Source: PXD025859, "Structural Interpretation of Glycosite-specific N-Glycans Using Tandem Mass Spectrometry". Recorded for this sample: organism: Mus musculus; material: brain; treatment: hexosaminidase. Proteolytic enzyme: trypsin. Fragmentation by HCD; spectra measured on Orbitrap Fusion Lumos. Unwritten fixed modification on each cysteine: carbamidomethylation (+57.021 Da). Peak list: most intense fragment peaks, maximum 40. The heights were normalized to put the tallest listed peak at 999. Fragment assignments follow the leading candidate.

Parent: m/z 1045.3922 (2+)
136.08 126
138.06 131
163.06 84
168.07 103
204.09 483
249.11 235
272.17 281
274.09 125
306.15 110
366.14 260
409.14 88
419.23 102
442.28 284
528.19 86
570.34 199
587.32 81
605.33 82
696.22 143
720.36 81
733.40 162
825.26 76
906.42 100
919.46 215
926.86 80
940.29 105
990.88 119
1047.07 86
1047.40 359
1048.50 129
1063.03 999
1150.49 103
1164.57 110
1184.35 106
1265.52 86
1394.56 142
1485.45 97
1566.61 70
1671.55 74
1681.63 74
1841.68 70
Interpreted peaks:
y2+ +TE	249.11
y3+ +C	409.14
y6+ +GDD	696.22
y7+ +E	825.26
y8+ +D	940.29
y10+ +DE	1184.35
y13+ +DGE	1485.45
y15+ +SV	1671.55
b3+ +YAA	306.15
b4+ +L	419.23
b6+ +SV	605.33
b7+ +D	720.36
b9+ +GE	906.42
b11+ +DE	1150.49
b12+ +D	1265.52
b13+ +E	1394.56
b15+ +GD	1566.61
b16+ +D	1681.63
b17+ +C	1841.68
b6-H2O+	587.32
imm. Y	136.08
Possible sequences:
- YAALSVDGEDEDEGDDCTE [99%]
Modifications: only the fixed ones
Calculated monoisotopic mass: 2088.7590 Da
Intensity explained: 33%
Cleavages seen: 11 of 18
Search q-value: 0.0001
Source protein: Eukaryotic translation initiation factor 4B (Eif4b, Q8BGD9)
Residues: 593-611
Taxon: Mus musculus
Precursor neutral mass: 2088.770 Da